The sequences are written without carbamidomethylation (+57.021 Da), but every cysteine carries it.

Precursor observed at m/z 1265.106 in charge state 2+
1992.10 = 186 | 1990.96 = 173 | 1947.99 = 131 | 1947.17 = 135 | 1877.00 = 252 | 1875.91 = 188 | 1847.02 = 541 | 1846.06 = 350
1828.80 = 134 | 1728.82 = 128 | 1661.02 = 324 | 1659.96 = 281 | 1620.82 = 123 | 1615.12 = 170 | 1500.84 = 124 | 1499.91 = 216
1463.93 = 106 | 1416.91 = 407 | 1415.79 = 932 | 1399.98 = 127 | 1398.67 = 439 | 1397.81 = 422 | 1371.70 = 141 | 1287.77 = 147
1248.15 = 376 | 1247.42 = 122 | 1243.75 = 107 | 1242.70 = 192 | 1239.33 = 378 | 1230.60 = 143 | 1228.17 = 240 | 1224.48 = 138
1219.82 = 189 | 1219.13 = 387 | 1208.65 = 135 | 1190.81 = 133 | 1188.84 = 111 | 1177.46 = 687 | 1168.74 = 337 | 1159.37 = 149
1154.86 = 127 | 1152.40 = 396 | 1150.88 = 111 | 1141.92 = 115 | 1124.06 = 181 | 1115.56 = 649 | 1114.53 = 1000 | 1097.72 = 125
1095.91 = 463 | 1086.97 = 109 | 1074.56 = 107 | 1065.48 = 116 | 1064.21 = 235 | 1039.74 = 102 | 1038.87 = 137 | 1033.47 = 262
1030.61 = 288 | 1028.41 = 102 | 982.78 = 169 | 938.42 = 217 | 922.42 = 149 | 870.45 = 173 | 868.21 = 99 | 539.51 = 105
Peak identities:
y7: 870.45
y9 +PF: 1114.53
y10 +Q: 1242.70
y12 +EK: 1499.91
y14 +ND: 1728.82
y15 +F: 1875.91
y15++: 938.42
y16 +D: 1990.96
y20++: 1152.40
y21++ +L: 1208.65
b6: 539.51
b10: 1030.61
b12 +EK: 1287.77
b13 +Q: 1415.79
b15 +PF: 1659.96
b16 +W: 1846.06
b17 +T: 1947.17
b19++ +EN: 1095.91
b20++ +Y: 1177.46
b13-H2O: 1397.81
y9 isotope: 1115.56
y10 isotope: 1243.75
b13 isotope: 1416.91
y12 isotope: 1500.84
b15 isotope: 1661.02
y15 isotope: 1877.00
b17 isotope: 1947.99
y16 isotope: 1992.10
Call: ILGVGVDFNDEKQPFWTENYTG
Reliability: very strong
PTMs: none | Calculated mass: 2528.1860 Da | Explained intensity: 57% | Taxon: Staphylococcus aureus | Stretches of unproven order: G3-V6, N9-D10, E11-K12, P14-F15, E18-N19, T21-G22

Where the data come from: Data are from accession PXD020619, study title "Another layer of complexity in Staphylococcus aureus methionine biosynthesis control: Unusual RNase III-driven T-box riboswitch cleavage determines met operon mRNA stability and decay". The sample comes from Staphylococcus aureus subsp. aureus str. Newman. Conditions of this sample: strain: Newman; material: cells; medium: chemically defined medium without methionine; treatment: methionine addition after methionine deprivation; dose: 10 mM methionine; time: 240 min after methionine addition; method: Orbitrap Elite, label-free. Digestion was done with trypsin. Fragmentation type: CID. Fragment m/z values are accurate only to about 0.5.